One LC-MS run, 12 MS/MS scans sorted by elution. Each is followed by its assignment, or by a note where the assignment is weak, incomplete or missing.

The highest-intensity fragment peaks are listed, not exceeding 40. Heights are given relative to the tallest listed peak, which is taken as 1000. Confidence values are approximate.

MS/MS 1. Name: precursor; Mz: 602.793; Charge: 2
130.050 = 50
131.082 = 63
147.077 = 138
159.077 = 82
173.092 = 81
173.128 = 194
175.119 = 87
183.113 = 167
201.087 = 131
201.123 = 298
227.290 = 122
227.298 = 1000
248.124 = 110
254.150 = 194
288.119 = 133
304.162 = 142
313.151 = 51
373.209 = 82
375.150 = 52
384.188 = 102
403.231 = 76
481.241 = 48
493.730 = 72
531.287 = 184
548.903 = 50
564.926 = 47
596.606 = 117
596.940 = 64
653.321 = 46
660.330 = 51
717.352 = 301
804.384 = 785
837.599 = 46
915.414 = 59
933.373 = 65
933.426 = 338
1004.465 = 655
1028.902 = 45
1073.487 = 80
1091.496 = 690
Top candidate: ISAESGEQVER 0.99
Modified residues: none | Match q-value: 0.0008
Fragment assignments: 131.082 -> int. SA-28, 159.077 -> int. SA, 173.092 -> int. AE-28, 173.128 -> a2, 175.119 -> y1, 183.113 -> b2-18, 201.087 -> int. AE, 201.123 -> b2, 254.150 -> b3-18, 288.119 -> int. SAE, 304.162 -> y2, 375.150 -> int. SAES, 403.231 -> y3, 493.730 -> y9-18^2+, 531.287 -> y4, 660.330 -> y5, 717.352 -> y6, 804.384 -> y7, 915.414 -> y8-18, 933.426 -> y8, 1004.465 -> y9, 1073.487 -> y10-18, 1091.496 -> y10

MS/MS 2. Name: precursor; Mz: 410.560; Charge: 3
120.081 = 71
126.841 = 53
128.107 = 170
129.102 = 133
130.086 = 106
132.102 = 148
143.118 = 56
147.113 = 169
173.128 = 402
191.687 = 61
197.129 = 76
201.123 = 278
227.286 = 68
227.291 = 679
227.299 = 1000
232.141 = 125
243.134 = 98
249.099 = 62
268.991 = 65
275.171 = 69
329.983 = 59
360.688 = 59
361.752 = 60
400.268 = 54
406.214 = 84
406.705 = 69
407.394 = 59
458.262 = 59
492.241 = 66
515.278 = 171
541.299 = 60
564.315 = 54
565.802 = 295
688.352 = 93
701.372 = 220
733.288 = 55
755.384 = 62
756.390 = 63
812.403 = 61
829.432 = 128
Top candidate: VTSIQHW(+3.99)VQK 0.90
Modified residues: oxidation to kynurenine on W7 | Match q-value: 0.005
Fragment assignments: 129.102 -> y1-18, 130.086 -> y1-17, 147.113 -> y1, 173.128 -> a2, 201.123 -> b2, 275.171 -> y2, 406.705 -> y6-17^2+, 515.278 -> y8^2+, 564.315 -> y4, 565.802 -> y9^2+, 701.372 -> y5, 812.403 -> y6-17, 829.432 -> y6

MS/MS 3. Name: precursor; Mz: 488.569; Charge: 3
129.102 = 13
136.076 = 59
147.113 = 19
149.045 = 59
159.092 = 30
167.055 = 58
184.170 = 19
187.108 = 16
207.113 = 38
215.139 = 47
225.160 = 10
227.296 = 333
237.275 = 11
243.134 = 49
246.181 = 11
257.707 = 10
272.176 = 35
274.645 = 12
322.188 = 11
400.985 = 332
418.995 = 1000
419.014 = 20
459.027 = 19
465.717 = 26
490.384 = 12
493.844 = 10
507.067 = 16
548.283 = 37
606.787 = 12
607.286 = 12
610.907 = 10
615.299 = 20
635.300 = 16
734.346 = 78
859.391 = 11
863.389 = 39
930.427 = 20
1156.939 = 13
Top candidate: AYWIASHTTEER 0.80
Fragment assignments: 136.076 -> Imm-Y, 159.092 -> Imm-W, 207.113 -> a2, 465.717 -> y8^2+, 606.787 -> y10-17^2+, 607.286 -> y10-17^2+ M+1, 615.299 -> y10^2+, 635.300 -> y5, 859.391 -> y7, 930.427 -> y8

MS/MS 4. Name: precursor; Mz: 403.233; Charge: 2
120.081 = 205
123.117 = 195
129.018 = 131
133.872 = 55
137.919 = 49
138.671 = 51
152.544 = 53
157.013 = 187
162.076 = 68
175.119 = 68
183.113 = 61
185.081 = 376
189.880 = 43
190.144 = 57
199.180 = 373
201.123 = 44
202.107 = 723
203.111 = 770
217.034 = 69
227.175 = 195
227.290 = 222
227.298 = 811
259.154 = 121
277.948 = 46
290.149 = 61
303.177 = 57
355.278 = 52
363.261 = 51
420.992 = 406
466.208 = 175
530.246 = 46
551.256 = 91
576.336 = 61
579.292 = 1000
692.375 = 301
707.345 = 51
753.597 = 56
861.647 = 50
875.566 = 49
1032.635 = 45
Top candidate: LLLM(+31.99)GAR 0.90
Modified residues: dioxidation on M4 | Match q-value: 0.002
Fragment assignments: 175.119 -> y1, 199.180 -> a2, 227.175 -> b2, 290.149 -> y5^2+, 303.177 -> y3, 466.208 -> y4, 579.292 -> y5, 692.375 -> y6

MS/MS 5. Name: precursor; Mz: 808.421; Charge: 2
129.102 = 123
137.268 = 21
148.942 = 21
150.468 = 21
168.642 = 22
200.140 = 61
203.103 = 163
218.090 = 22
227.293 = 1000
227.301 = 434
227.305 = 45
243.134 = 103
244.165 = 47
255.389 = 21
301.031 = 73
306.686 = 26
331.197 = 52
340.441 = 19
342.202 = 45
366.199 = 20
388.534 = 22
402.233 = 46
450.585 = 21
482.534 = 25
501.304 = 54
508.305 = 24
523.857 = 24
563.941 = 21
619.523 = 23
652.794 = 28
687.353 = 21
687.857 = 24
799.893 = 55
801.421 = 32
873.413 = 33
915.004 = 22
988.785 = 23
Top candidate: LEVANM(+15.99)QAELVAKPS 0.99
Modified residues: oxidation on M6 | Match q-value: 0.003
Fragment assignments: 203.103 -> y2, 243.134 -> b2, 331.197 -> y3, 342.202 -> b3, 402.233 -> y4, 501.304 -> y5, 687.353 -> y13^2+, 687.857 -> y13^2+ M+1, 873.413 -> b8

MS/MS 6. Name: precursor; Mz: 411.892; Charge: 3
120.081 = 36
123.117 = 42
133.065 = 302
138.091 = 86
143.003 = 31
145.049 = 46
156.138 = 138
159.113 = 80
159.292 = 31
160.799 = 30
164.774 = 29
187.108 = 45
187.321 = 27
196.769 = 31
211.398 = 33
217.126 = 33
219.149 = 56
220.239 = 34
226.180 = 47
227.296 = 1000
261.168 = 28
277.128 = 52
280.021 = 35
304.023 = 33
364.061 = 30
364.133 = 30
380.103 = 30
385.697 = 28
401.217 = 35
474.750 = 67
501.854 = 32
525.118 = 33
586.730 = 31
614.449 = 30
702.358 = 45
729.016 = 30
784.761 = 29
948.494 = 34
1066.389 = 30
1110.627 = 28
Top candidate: no reliable match

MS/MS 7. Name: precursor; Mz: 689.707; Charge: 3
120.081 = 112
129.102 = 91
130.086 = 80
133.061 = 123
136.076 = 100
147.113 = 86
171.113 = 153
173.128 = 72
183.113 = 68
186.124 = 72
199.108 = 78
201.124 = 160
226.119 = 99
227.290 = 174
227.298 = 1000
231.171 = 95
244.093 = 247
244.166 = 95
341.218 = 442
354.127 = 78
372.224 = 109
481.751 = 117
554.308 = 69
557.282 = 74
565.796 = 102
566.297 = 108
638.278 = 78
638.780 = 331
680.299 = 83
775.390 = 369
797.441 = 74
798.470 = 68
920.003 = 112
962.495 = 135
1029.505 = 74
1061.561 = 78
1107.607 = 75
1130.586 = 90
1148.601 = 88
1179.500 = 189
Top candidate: EVTQRLN(+0.98)GEIQALELPQK 0.50; alternatively EVTQRLNGEIQ(+0.98)ALELPQK 0.05
Fragment assignments, taking the likeliest candidate: 129.102 -> y1-18, 130.086 -> y1-17, 147.113 -> y1, 201.124 -> a2, 372.224 -> y3, 798.470 -> y7, 920.003 -> y16^2+

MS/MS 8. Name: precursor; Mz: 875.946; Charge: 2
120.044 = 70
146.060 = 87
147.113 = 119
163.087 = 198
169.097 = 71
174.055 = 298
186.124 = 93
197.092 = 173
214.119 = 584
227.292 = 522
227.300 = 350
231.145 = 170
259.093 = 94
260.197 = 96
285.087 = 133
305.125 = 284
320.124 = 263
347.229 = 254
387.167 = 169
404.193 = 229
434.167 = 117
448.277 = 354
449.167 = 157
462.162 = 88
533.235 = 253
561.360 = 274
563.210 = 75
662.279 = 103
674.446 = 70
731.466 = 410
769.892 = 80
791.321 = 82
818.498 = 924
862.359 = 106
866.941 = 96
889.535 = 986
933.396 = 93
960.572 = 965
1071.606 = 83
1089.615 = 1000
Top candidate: VNW(+3.99)EEEAASGLLTSLK 0.90
Modified residues: oxidation to kynurenine on W3 | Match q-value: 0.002
Fragment assignments: 147.113 -> y1, 186.124 -> a2, 197.092 -> b2-17, 214.119 -> b2, 259.093 -> int. EE, 260.197 -> y2, 305.125 -> int. NW(+3.99), 320.124 -> int. W(+3.99)E, 347.229 -> y3, 387.167 -> b3-17, 404.193 -> b3, 434.167 -> int. NW(+3.99)E, 448.277 -> y4, 449.167 -> int. W(+3.99)EE, 533.235 -> b4, 561.360 -> y5, 563.210 -> int. NW(+3.99)EE, 662.279 -> b5, 674.446 -> y6, 731.466 -> y7, 791.321 -> b6, 818.498 -> y8, 862.359 -> b7, 866.941 -> p-18^2+, 889.535 -> y9, 933.396 -> b8, 960.572 -> y10, 1071.606 -> y11-18, 1089.615 -> y11

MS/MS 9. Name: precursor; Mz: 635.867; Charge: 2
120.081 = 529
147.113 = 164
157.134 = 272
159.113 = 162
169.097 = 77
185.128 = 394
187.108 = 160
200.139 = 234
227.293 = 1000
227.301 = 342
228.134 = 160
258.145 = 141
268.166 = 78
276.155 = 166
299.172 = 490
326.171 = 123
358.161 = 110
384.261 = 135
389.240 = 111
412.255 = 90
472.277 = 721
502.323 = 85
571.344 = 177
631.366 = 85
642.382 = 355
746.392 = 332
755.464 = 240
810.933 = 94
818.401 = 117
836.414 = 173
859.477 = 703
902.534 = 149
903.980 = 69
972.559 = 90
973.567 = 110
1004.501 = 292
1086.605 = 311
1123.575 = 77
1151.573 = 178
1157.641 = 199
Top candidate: IANIIDEIIEK 0.99
Modified residues: none | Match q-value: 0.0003
Fragment assignments: 147.113 -> y1, 157.134 -> a2, 185.128 -> b2, 258.145 -> y2-18, 276.155 -> y2, 299.172 -> b3, 358.161 -> int. IDE, 384.261 -> a4, 389.240 -> y3, 412.255 -> b4, 502.323 -> y4, 631.366 -> y5, 746.392 -> y6, 859.477 -> y7, 972.559 -> y8, 973.567 -> y8 M+1, 1086.605 -> y9, 1157.641 -> y10

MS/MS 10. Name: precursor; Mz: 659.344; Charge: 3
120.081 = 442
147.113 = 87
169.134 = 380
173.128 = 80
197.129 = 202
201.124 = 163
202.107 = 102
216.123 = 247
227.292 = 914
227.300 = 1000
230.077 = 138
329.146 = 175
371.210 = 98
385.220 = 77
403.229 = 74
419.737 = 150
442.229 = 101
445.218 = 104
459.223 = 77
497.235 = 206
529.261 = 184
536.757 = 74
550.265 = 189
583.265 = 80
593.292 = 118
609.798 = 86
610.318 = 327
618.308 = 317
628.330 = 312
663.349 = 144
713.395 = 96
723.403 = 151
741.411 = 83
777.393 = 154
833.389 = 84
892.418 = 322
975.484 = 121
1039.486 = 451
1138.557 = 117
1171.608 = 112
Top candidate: ISVNN(+0.98)VLPVFDNLM(+15.99)QQK 0.65; alternatively ISVN(+0.98)NVLPVFDNLM(+15.99)QQK 0.30
Fragment assignments, taking the likeliest candidate: 120.081 -> Imm-F, 147.113 -> y1, 169.134 -> int. PV-28, 173.128 -> a2, 197.129 -> int. PV, 201.124 -> b2, 230.077 -> int. NN(+0.98), 329.146 -> int. VNN(+0.98), 385.220 -> y3-18, 403.229 -> y3, 442.229 -> int. NN(+0.98)VL, 459.223 -> int. PVFD, 529.261 -> b5, 550.265 -> y4, 609.798 -> y10-17^2+, 610.318 -> b6-18, 618.308 -> y10^2+, 628.330 -> b6, 663.349 -> y5, 713.395 -> y6-64, 723.403 -> b7-18, 741.411 -> b7, 777.393 -> y6, 892.418 -> y7, 975.484 -> y8-64, 1039.486 -> y8, 1138.557 -> y9, 1171.608 -> y10-64

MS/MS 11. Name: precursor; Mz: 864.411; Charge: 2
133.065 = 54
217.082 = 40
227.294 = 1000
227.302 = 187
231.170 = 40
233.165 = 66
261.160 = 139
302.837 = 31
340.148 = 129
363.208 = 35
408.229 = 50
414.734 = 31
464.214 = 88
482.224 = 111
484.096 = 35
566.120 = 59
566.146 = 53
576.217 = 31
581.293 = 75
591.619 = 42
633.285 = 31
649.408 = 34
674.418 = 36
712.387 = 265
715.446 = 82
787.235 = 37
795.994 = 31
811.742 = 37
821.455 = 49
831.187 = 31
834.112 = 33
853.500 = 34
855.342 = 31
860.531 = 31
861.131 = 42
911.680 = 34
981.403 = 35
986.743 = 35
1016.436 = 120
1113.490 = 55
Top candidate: IFFYDSENPPASEVL 0.85
Modified residues: none | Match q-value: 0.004
Fragment assignments: 231.170 -> y2, 233.165 -> a2, 261.160 -> b2, 408.229 -> b3, 482.224 -> int. PPASE, 581.293 -> int. PPASEV, 712.387 -> y7, 1016.436 -> b8, 1113.490 -> b9

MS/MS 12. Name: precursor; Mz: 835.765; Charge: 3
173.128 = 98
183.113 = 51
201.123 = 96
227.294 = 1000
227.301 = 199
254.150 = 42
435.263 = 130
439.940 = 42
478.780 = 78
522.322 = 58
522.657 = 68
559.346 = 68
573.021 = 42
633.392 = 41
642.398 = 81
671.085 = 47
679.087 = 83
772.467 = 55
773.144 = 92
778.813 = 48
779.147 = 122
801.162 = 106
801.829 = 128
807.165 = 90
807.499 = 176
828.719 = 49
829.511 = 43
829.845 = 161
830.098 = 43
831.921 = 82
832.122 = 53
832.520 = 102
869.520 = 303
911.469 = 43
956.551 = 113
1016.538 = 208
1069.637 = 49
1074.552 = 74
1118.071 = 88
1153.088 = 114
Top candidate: VTASDPLDTLGSEGALSPGGVASLLR, carrying a sodium ion in place of a proton (+21.982 Da) at an undetermined site 0.40
Fragment assignments: 173.128 -> a2, 183.113 -> b2-18, 201.123 -> b2, 254.150 -> b3-18, 435.263 -> y9^2+, 478.780 -> y10^2+, 772.467 -> y8, 869.520 -> y9, 911.469 -> y19^2+, 956.551 -> y10, 1016.538 -> y21^2+, 1069.637 -> y11, 1153.088 -> y24^2+

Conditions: Sample organism: Homo sapiens. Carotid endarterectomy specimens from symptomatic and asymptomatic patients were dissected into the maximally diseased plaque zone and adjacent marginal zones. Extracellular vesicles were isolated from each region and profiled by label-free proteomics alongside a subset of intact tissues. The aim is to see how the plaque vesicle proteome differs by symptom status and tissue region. Enzyme used for proteolysis: trypsin. Instrument = Orbitrap Exploris 480; fragmentation = HCD.